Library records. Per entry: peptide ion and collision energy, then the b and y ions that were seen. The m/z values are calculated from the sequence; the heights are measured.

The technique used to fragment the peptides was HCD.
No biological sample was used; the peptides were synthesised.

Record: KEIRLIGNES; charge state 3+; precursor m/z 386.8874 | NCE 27
106.050, 0.81 y(1)
235.092, 0.01 y(2)
258.145, 0.02 b(2)
264.169, 0.04 b(4)++
320.711, 0.09 b(5)++
371.229, 0.01 b(3)
377.253, 0.33 b(6)++
405.763, 0.26 b(7)++
462.785, 1.00 b(8)++
527.306, 0.32 b(9)++
640.414, 0.06 b(5)
753.498, 0.05 b(6)
810.520, 0.09 b(7)
924.562, 0.17 b(8)

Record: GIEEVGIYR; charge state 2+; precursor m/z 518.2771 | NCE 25
171.113, 0.46 b(2)
175.119, 0.04 y(1)
300.155, 0.15 b(3)
304.182, 0.07 y(5)++
338.182, 0.29 y(2)
429.198, 0.19 b(4)
433.224, 0.08 y(7)++
451.266, 0.09 y(3)
489.766, 0.01 y(8)++
508.288, 1.00 y(4)
528.266, 0.09 b(5)
585.288, 0.02 b(6)
607.356, 0.45 y(5)
698.372, 0.01 b(7)
736.399, 0.47 y(6)
865.441, 0.82 y(7)

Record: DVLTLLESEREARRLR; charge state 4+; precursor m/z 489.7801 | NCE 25
215.103, 0.11 b(2)
328.187, 0.02 b(3)
336.225, 0.02 y(5)++
472.267, 0.04 y(11)+++
509.962, 0.09 y(12)+++
543.645, 0.40 y(13)+++
581.339, 1.00 y(14)+++

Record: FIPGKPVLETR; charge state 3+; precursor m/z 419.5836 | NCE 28
175.119, 0.03 y(1)
261.160, 0.14 b(2)
276.167, 0.13 y(2)
357.711, 0.08 y(6)++
358.213, 0.02 b(3)
405.209, 0.07 y(3)
421.758, 0.10 y(7)++
450.269, 0.05 y(8)++
498.795, 0.94 y(9)++
518.293, 0.08 y(4)
617.362, 0.04 y(5)
714.414, 1.00 y(6)
842.509, 0.02 y(7)
899.531, 0.06 y(8)

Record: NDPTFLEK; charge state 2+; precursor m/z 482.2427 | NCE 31
147.113, 0.17 y(1)
230.077, 0.40 b(2)
276.155, 0.11 y(2)
327.130, 0.01 b(3)
367.708, 0.55 y(6)++
389.239, 0.18 y(3)
425.221, 0.02 y(7)++
536.308, 0.24 y(4)
637.356, 0.30 y(5)
734.408, 1.00 y(6)
849.435, 0.05 y(7)

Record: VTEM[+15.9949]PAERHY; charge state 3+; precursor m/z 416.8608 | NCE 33
182.081, 0.05 y(1)
201.123, 0.04 b(2)
319.140, 0.06 y(2)
386.690, 0.22 y(6)++
460.208, 0.09 y(7)++
475.241, 0.07 y(3)
477.201, 0.01 b(4)
524.729, 0.02 y(8)++
534.251, 0.02 b(9)++
575.253, 0.03 y(9)++
604.284, 0.10 y(4)
675.321, 0.14 y(5)
772.374, 1.00 y(6)
919.409, 0.06 y(7)

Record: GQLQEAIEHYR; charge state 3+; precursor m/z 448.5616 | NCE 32
175.119, 0.27 y(1)
186.087, 0.87 b(2)
238.124, 0.14 y(3)++
299.171, 0.09 b(3)
302.646, 0.06 y(4)++
338.182, 0.36 y(2)
359.188, 0.17 y(5)++
394.706, 0.20 y(6)++
459.227, 0.15 y(7)++
475.241, 0.66 y(3)
523.257, 0.09 y(8)++
579.799, 0.13 y(9)++
604.284, 1.00 y(4)
627.310, 0.01 b(6)
717.368, 0.43 y(5)
788.405, 0.71 y(6)
917.448, 0.88 y(7)
1045.506, 0.05 y(8)

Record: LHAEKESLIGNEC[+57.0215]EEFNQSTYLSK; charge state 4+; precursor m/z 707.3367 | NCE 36
147.113, 0.23 y(1)
234.145, 0.62 y(2)
251.150, 1.00 b(2)
322.187, 0.30 b(3)
347.229, 0.34 y(3)
451.230, 0.09 b(4)
454.745, 0.09 b(8)++
510.292, 0.33 y(4)
511.287, 0.07 b(9)++
596.820, 0.09 b(11)++
611.340, 0.37 y(5)
661.341, 0.20 b(12)++
698.372, 0.65 y(6)
708.367, 0.06 b(6)
741.356, 0.17 b(13)++
795.400, 0.08 b(7)
805.878, 0.16 b(14)++
826.430, 0.21 y(7)
870.399, 0.07 b(15)++
908.484, 0.32 b(8)
940.473, 0.32 y(8)
1021.568, 0.40 b(9)
1087.542, 0.20 y(9)